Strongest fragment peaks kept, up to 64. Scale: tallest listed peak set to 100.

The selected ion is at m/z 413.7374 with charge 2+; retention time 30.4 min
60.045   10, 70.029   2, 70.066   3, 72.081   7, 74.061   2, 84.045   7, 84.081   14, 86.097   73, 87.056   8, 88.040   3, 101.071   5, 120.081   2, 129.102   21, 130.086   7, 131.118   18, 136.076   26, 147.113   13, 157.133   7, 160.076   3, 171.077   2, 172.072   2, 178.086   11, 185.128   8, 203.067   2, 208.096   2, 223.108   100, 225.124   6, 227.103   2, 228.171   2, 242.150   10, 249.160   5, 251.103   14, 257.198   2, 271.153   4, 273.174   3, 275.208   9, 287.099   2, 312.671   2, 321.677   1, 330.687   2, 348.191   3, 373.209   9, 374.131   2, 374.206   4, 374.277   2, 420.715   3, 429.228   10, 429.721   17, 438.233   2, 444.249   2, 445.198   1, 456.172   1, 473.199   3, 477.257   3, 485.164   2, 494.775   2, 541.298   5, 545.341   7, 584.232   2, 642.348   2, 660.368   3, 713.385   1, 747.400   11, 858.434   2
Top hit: IATPAPEK
Conf.: high
Elemental formula: C37H63N9O12
Calculated mass: 825.4596 Da
Cleavages seen: 6 of 7
Protein match: Dipeptidyl peptidase IV (PBR_2849, D8DT96)
Residues: 205-212
Organism: Segatella baroniae
Measured neutral mass: 825.460 Da
Peak labels:
| m/z | ion |
|---|---|
| 86.097 | immonium L/I |
| 129.102 | y1-H2O+ |
| 84.081 | immonium K-NH3 |
| 147.113 | y1+ |
| 373.209 | y3+ |
| 185.128 | b2+ |
| 130.086 | y1-NH3+ |
| 84.045 | immonium E-H2O |
| 157.133 | a2+ |
| 541.298 | y5+ |
| 271.153 | y5++ |
| 70.066 | immonium P |
| 348.191 | y7-H2O++ |
| 444.249 | y4+ |
| 642.348 | y6+ |
| 312.671 | y6-H2O++ |
| 74.061 | immonium T |
| 321.677 | y6++ |
| 713.385 | y7+ |
Looks chimeric with: SYLQSDGNVKK, charge 3, m/z 413.55; its peaks: b2+ 251.103, y2+ 275.208, y3+ 374.277, y5+ 545.341, y6+ 660.368, y7+ 747.400

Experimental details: Origin (species): Segatella baroniae B14. Experimental condition: strain: B14; material: cells; medium: M2-B. Enzymatic digestion was performed using trypsin. Instrument: Q Exactive HF (fragmentation by HCD).